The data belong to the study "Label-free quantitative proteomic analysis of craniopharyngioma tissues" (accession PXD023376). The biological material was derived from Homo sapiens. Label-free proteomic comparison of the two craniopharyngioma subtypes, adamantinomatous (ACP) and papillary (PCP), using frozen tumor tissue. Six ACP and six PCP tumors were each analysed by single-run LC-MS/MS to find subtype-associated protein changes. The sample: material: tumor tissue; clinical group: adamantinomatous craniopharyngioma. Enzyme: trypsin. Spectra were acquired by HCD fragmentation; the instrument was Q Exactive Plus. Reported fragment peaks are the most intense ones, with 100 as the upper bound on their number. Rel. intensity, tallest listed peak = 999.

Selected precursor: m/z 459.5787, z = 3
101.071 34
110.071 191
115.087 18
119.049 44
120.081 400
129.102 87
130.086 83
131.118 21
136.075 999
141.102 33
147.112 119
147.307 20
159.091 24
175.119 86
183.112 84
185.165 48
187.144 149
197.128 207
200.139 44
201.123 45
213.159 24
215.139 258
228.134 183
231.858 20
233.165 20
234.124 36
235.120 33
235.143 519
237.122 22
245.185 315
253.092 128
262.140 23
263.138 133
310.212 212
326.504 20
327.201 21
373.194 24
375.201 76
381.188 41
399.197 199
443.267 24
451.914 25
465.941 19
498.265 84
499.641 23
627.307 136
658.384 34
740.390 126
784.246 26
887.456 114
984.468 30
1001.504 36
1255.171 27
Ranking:
- YVLNFLEVHDK	99%
Formula: C65H97N15O18
Monoisotopic mass: 1375.7136 Da
Precursor error: +0.5 ppm
Bonds covered: 9 of 10
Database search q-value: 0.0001
Precursor neutral mass: 1375.714 Da
Explained peaks: immonium H 110.071; immonium F 120.081; y1-H2O 129.102; y1-NH3 130.086; immonium Y 136.075; y1 147.112; internal VL-CO 185.165; internal LN-CO 200.139; internal VL 213.159; internal LN 228.134; a2 235.143; internal HD 253.092; y2 262.140; b2 263.138; internal VLN 327.201; internal LNF 375.201; y3-H2O 381.188; y3 399.197; y4 498.265; y5 627.307; y6 740.390; y7 887.456; y8-NH3 984.468; y8 1001.504